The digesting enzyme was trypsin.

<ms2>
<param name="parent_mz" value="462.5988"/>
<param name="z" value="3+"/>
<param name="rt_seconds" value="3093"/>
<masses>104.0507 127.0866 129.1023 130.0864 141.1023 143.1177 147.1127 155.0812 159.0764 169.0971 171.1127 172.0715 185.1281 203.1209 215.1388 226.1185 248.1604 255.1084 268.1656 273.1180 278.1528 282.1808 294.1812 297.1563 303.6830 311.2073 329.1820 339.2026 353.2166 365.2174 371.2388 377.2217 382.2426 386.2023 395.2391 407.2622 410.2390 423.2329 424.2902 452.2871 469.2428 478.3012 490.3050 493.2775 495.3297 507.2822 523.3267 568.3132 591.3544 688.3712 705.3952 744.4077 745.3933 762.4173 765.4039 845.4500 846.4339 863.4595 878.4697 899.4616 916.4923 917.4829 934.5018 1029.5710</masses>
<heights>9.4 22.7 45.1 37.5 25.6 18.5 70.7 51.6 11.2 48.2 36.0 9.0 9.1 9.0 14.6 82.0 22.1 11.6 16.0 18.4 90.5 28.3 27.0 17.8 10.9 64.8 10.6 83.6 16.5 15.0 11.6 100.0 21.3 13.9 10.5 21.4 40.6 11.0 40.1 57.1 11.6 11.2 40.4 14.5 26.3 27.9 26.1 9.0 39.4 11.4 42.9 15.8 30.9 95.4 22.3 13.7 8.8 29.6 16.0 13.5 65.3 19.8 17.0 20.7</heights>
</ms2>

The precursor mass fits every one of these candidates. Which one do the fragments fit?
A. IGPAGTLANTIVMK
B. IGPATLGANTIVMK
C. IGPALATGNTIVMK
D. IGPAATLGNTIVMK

IGPALATGNTIVMK, listed as C. b and y ions that find a matching peak: 9 for A, 9 for B, 14 for C and 11 for D.

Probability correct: 99%
Assignments: immonium M at 104.0507 | GP-CO internal at 127.0866 | y1-H2O at 129.1023 | y1-NH3 at 130.0864 | PA-CO internal at 141.1023 | a2 at 143.1177 | y1 at 147.1127 | GP internal at 155.0812 | TG internal at 159.0764 | PA internal at 169.0971 | b2 at 171.1127 | GN internal at 172.0715 | AL internal at 185.1281 | TI internal at 215.1388 | GPA internal at 226.1185 | TGN-H2O internal at 255.1084 | b3 at 268.1656 | TGN internal at 273.1180 | y2 at 278.1528 | PAL internal at 282.1808 | a4 at 311.2073 | NTI internal at 329.1820 | b4 at 339.2026 | PALA internal at 353.2166 | y3 at 377.2217 | GNTI internal at 386.2023 | y8-H2O++ at 423.2329 | a5 at 424.2902 | b5 at 452.2871 | y4 at 490.3050 | a6 at 495.3297 | b6 at 523.3267 | y5 at 591.3544 | y6-NH3 at 688.3712 | y6 at 705.3952 | y7-H2O at 744.4077 | y7-NH3 at 745.3933 | y7 at 762.4173 | y8-H2O at 845.4500 | y8-NH3 at 846.4339 | y8 at 863.4595 | b10-H2O at 878.4697 | y9-H2O at 916.4923 | y9-NH3 at 917.4829 | y9 at 934.5018 | y10-H2O at 1029.5710